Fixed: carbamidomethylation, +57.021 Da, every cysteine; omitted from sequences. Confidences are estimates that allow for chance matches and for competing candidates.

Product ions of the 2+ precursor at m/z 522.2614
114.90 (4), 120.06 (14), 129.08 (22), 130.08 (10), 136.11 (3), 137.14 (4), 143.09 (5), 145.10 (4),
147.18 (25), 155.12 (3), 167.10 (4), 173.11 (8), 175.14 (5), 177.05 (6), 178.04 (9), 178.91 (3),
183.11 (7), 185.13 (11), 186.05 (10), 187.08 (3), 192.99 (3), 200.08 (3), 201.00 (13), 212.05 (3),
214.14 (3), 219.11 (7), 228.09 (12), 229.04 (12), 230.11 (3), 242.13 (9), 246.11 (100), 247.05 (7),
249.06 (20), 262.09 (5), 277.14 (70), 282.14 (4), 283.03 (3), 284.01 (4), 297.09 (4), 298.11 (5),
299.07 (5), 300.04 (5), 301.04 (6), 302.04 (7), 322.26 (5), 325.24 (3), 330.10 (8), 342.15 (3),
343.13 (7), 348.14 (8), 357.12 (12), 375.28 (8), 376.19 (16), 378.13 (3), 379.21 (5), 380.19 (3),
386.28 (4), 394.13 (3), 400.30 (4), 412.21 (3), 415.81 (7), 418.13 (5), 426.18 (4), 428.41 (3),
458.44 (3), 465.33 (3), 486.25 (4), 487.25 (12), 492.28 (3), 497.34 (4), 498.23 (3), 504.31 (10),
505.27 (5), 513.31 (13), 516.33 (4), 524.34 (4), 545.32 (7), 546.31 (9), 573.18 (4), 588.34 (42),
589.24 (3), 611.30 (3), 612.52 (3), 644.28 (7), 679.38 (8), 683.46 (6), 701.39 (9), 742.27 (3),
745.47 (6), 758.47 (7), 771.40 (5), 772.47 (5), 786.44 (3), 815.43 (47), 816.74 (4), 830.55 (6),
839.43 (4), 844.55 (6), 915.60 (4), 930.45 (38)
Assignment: IDGGITGNMR(+10.01)
Match confidence: high
Chemical formula: C35[13C]6H72N10[15N]4O15S; Theoretical neutral mass: 1042.5105 Da; Mass error: -2.2 ppm; Explained intensity: 24%; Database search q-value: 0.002; Organism: Homo sapiens; Residues the ladder does not order: G7-M9
What each peak is: y1-H2O = 167.10, y1 = 185.13, a2 = 201.00, b4-H2O = 325.24, b4 = 343.13, y3-H2O = 412.21, y4 = 487.25, p-H2O(2+) = 513.31, y5 = 588.34, y5 13C = 589.24, y6-H2O = 683.46, y6 = 701.39, y7 = 758.47, y8 = 815.43, y9 = 930.45

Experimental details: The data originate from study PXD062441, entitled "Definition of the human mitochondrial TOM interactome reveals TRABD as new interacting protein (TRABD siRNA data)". The sample analysed here came from Homo sapiens. SILAC-labelled HEK293 Flp-In T-REx cells, siRNA knockdown for 72 h, equal lysate amounts mixed, urea lysis, reduction/alkylation, tryptic in-solution digestion; Vanquish Neo UHPLC coupled to Orbitrap Ascend Tribrid. Recorded for this sample: strain: HEK293 Flp-In T-REx; material: whole cell lysate; medium: SILAC DMEM high glucose with 10% dialyzed FBS; time: 72 h after siRNA transfection; silac mix: TRABD siRNA versus non-targeting siRNA. Proteins were subjected to digestion with trypsin. Data were collected with HCD fragmentation on Orbitrap Ascend. The fragment scans are low resolution (about ±0.5 m/z).